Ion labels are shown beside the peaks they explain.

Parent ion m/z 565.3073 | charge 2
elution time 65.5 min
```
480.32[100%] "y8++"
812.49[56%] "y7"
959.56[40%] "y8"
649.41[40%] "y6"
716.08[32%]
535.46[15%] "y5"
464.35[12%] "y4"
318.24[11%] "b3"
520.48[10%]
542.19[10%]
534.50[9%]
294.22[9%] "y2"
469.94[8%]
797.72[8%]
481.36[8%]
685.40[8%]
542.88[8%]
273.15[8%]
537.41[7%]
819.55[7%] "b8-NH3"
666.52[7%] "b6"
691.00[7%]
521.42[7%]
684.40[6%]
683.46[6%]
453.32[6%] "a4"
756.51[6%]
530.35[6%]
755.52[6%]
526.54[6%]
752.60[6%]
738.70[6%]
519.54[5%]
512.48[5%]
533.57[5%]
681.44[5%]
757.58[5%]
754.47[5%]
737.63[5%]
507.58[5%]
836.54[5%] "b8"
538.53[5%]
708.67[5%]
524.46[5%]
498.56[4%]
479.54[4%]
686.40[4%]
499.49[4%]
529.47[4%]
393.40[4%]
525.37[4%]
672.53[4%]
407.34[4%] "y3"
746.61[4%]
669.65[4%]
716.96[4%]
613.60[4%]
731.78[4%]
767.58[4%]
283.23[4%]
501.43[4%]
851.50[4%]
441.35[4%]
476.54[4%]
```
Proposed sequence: GLFYNAGLFK
Certainty: 0.99
Theoretical neutral mass: 1128.5968 Da
Specificity: one end was not made by the enzyme

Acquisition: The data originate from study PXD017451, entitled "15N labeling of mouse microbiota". The protease used was trypsin. Acquisition details: instrument LTQ Orbitrap Elite, fragmentation CID. Low-resolution MS/MS; allow 0.5 m/z on fragment masses.